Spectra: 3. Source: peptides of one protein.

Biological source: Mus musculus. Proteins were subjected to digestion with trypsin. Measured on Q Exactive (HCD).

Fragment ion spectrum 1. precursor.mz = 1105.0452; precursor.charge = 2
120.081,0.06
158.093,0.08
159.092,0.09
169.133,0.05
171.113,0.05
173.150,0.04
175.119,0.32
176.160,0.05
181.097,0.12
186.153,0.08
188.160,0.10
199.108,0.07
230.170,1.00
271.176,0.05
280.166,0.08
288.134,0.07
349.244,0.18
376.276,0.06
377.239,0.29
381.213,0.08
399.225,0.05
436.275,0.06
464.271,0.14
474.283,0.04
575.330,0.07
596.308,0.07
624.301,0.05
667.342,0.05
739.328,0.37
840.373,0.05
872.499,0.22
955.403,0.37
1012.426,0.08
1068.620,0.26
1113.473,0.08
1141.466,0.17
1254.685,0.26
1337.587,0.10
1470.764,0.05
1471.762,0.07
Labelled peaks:
120.081 → F immonium
158.093 → y(1)-NH3+
159.092 → W immonium
171.113 → int. PT-CO
175.119 → y(1)+
181.097 → int. PT-H2O
199.108 → int. PT
230.170 → tag ion
271.176 → y(2)-NH3+
288.134 → int. TW
349.244 → a(1)+
377.239 → b(1)+
399.225 → int. PTVT
436.275 → a(2)+
464.271 → b(2)+
474.283 → y(3)+
575.330 → y(4)+
596.308 → a(3)+
624.301 → b(3)+
739.328 → b(4)+
840.373 → b(5)+
872.499 → y(7)+
955.403 → b(6)+
1012.426 → b(7)+
1068.620 → y(9)+
1113.473 → a(8)+
1141.466 → b(8)+
1254.685 → y(11)+
1337.587 → b(10)+
1470.764 → y(13)+
1471.762 → y(13)+ iso1
Candidate sequences: {"[+229.1629]-FSC[+57.0215]DTDGEPVPTVTWLR": "99%"}

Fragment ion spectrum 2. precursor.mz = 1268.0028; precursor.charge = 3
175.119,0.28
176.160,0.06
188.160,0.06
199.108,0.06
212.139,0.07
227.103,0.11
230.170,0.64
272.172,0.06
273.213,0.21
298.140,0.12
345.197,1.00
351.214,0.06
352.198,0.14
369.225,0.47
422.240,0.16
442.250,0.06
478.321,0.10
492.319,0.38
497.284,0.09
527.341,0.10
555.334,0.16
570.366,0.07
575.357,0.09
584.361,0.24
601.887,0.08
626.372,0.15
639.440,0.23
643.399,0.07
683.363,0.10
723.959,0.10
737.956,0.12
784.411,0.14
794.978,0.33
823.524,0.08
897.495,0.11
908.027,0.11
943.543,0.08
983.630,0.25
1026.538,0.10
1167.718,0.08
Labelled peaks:
175.119 → y(1)+
199.108 → int. PE-CO
227.103 → int. PE
230.170 → tag ion
272.172 → y(2)+
298.140 → int. PEA
345.197 → b(1)+
351.214 → y(3)-H2O+
352.198 → y(3)-NH3+
369.225 → y(3)+
422.240 → int. PPIN
442.250 → b(2)+
492.319 → b(5)++
497.284 → y(4)+
527.341 → a(3)+
555.334 → b(3)+
575.357 → b(7)-H2O++
584.361 → b(7)++
626.372 → b(4)+
639.440 → int. PIAK[+229.1629]
683.363 → y(5)+
737.956 → b(10)++
784.411 → y(6)+
794.978 → b(11)++
823.524 → int. PIAK[+229.1629]PS
897.495 → y(7)+
908.027 → b(13)++
943.543 → b(14)++
983.630 → b(5)+
1026.538 → y(8)+
1167.718 → b(7)+
Candidate sequences: {"[+229.1629]-DPIAK[+229.1629]PSPPINPEAIDTTC[+57.0215]NSVELTWQPPR": "99%"}

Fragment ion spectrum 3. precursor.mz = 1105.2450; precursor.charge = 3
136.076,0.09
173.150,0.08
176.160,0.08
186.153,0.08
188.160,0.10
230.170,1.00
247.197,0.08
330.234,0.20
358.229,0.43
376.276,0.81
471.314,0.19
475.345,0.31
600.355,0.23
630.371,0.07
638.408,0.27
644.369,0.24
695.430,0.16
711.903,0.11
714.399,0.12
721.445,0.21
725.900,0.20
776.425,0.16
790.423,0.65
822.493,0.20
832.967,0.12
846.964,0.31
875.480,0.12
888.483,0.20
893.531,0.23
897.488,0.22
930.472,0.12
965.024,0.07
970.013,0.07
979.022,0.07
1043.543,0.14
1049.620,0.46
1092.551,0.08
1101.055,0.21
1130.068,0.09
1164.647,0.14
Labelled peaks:
136.076 → Y immonium
230.170 → tag ion
330.234 → a(1)+
358.229 → b(1)+
376.276 → y(1)+
471.314 → b(2)+
475.345 → y(2)+
600.355 → b(3)+
638.408 → y(3)+
644.369 → b(7)++
714.399 → b(4)+
721.445 → y(4)-CH4SO+
725.900 → b(8)++
790.423 → b(9)++
822.493 → y(5)-CH4SO+
846.964 → b(10)++
888.483 → b(11)-H2O++
893.531 → y(6)-CH4SO+
897.488 → b(11)++
930.472 → b(6)+
970.013 → b(12)-H2O++
979.022 → b(12)++
1043.543 → b(13)++
1049.620 → y(8)-CH4SO+
1092.551 → b(14)-NH3++
1101.055 → b(14)++
1164.647 → y(9)-CH4SO+
Candidate sequences: {"[+229.1629]-QLENSEK[+229.1629]YEITYEDGVATM[+15.9949]YVK[+229.1629]": "99%"}

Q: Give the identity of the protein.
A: Titin (Ttn, A2ASS6).